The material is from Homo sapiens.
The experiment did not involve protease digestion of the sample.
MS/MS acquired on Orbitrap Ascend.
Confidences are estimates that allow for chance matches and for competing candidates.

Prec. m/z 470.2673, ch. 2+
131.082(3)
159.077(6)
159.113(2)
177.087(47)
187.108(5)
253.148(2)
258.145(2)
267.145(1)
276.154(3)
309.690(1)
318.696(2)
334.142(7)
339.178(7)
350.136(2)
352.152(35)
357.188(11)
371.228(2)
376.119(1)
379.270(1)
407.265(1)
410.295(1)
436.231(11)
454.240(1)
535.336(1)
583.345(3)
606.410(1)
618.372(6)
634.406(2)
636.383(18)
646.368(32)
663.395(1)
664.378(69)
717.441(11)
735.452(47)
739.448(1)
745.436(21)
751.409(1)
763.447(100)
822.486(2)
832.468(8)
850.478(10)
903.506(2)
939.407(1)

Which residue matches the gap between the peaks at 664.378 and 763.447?
The gap is 99.069, which matches valine (V), residue mass 99.068.

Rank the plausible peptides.
EARPPLVSA (confidence 0.99)

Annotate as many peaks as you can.
* 159.08 = y2-H2O
* 159.11 = internal VS-CO
* 177.09 = y2
* 187.11 = internal VS
* 258.15 = y3-H2O
* 267.15 = b5-H2O++
* 276.15 = y3
* 339.18 = b3-H2O
* 357.19 = b3
* 371.23 = y4-H2O
* 407.27 = internal PPLV
* 436.23 = b4-H2O
* 454.24 = b4
* 583.35 = y6
* 636.38 = a6
* 646.37 = b6-H2O
* 664.38 = b6
* 735.45 = a7
* 739.45 = y7
* 745.44 = b7-H2O
* 763.45 = b7
* 822.49 = a8
* 832.47 = b8-H2O
* 850.48 = b8

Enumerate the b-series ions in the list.
b3, b4, b6, b7 and b8.

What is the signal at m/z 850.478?
The peak at m/z 850.478 is the ion b8, which here means the first 8 residues (EARPPLVS), charge 1+.

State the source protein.
NEDD4-binding protein 2-like 2 (N4BP2L2, Q92802), residues 104 to 112.